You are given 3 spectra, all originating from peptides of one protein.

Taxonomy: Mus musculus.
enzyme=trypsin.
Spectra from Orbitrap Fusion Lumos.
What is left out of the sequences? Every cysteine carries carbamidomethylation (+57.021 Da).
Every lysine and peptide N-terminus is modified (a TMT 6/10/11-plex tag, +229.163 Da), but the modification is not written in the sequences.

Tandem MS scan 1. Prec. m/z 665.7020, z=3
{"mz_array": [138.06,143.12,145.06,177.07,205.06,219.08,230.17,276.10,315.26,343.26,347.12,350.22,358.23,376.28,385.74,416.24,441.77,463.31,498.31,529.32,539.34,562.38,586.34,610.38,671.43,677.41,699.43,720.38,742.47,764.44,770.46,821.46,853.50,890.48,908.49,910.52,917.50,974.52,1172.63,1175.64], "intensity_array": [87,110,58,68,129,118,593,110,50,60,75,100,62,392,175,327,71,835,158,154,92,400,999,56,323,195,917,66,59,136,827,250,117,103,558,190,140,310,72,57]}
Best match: ADIGIAM[Oxidation]GISGSDVSK (0.99)
Fragment matches:
- int SG, 145.06
- int M[Oxidation]G-CO, 177.07
- int M[Oxidation]G, 205.06
- int AM[Oxidation], 219.08
- intact tag, 230.17
- int AM[Oxidation]G, 276.10
- int SGSD, 347.12
- y1, 376.28
- b2, 416.24
- y2, 463.31
- b3, 529.32
- y3, 562.38
- b4, 586.34
- a5, 671.43
- y4, 677.41
- b5, 699.43
- a6, 742.47
- y5, 764.44
- b6, 770.46
- y6, 821.46
- b7-CH4SO, 853.50
- y7-H2O, 890.48
- y7, 908.49
- b8-CH4SO, 910.52
- b7, 917.50
- b8, 974.52

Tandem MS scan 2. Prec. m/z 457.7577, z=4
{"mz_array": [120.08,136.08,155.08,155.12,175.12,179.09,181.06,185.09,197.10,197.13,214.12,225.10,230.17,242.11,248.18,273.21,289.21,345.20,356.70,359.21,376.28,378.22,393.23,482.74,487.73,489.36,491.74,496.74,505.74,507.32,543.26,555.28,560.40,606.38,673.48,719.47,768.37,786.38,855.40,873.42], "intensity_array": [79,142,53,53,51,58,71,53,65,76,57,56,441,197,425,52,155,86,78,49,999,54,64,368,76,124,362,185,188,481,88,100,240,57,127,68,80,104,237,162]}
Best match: EDSPQSHVLVMK (0.99)
Fragment matches:
- int SP, 185.09
- int SH-CO, 197.10
- int SH, 225.10
- intact tag, 230.17
- b1, 359.21
- y1, 376.28
- b7-H2O++, 496.74
- b7++, 505.74
- y2, 507.32
- b3-H2O, 543.26
- b8++, 555.28
- y3, 606.38
- y4, 719.47
- b5-H2O, 768.37
- b5, 786.38
- b6-H2O, 855.40
- b6, 873.42

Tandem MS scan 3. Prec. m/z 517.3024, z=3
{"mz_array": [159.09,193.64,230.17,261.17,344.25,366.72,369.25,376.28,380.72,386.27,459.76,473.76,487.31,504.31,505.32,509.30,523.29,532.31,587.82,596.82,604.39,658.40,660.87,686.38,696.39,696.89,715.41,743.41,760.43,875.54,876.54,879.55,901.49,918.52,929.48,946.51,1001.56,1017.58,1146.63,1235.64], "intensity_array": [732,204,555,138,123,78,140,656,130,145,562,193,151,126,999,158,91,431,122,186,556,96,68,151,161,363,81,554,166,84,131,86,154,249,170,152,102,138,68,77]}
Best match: RYPGGWVEK (0.99)
Fragment matches:
- Imm-W, 159.09
- b1++, 193.64
- intact tag, 230.17
- y1, 376.28
- b5++, 380.72
- b1, 386.27
- b6++, 473.76
- y2-H2O, 487.31
- y2, 505.32
- b7++, 523.29
- b2-NH3, 532.31
- b8++, 587.82
- y3, 604.39
- b4-NH3, 686.38
- b5-NH3, 743.41
- b5, 760.43
- a6, 918.52
- b6-NH3, 929.48
- b6, 946.51
- y7, 1001.56
- y8-H2O, 1146.63

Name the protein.
Sodium/potassium-transporting ATPase subunit alpha-2 (Atp1a2, Q6PIE5).

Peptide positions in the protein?
EDSPQSHVLVMK (494-505), ADIGIAMGISGSDVSK (725-740), RYPGGWVEK (1008-1016).

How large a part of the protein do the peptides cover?
37 of 1020 amino acid residues (4%).